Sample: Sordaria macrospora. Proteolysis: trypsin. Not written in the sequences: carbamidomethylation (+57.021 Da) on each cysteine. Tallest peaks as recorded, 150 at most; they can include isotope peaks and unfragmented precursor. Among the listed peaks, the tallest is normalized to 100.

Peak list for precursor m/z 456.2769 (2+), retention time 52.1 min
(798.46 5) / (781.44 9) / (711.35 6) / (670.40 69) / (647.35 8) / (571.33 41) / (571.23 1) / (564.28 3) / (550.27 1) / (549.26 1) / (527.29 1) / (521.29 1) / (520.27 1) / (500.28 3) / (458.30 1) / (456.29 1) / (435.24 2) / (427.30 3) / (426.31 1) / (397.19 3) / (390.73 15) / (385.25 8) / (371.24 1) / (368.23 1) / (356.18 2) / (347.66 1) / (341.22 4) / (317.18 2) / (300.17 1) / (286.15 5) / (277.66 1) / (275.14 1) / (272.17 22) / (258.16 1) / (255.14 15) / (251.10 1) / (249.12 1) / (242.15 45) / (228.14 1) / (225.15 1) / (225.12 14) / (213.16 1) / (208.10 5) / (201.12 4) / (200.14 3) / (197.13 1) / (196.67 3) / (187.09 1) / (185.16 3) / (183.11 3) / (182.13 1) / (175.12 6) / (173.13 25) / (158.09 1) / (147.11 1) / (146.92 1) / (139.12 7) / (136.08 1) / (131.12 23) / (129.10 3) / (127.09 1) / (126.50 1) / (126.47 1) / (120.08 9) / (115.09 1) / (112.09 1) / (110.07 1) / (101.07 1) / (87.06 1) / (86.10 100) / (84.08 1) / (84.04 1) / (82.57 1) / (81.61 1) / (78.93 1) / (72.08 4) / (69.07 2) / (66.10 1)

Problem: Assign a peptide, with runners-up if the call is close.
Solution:
1. IQVWIPR (secure, 99%)

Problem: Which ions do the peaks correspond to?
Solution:
ion	m/z
y1	175.12
y2	272.17
y3	385.25
y4	571.33
y5	670.40
y6	798.46
b2	242.15
b3	341.22
b4	527.29
y1-NH3	158.09
y2-NH3	255.14
y3-NH3	368.23
y4-NH3^2	277.66
y6-NH3	781.44
b2-NH3	225.12
int QV-CO	200.14
int QV	228.14
int VW-CO	258.16
int VW	286.15
int WI	300.17
V immonium	72.08
Q-NH3 immonium	84.04
L/I immonium	86.10
Q immonium	101.07
R-NH3 immonium	112.09

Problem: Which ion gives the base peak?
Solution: m/z 86.10: L/I immonium, the immonium ion of leucine or isoleucine.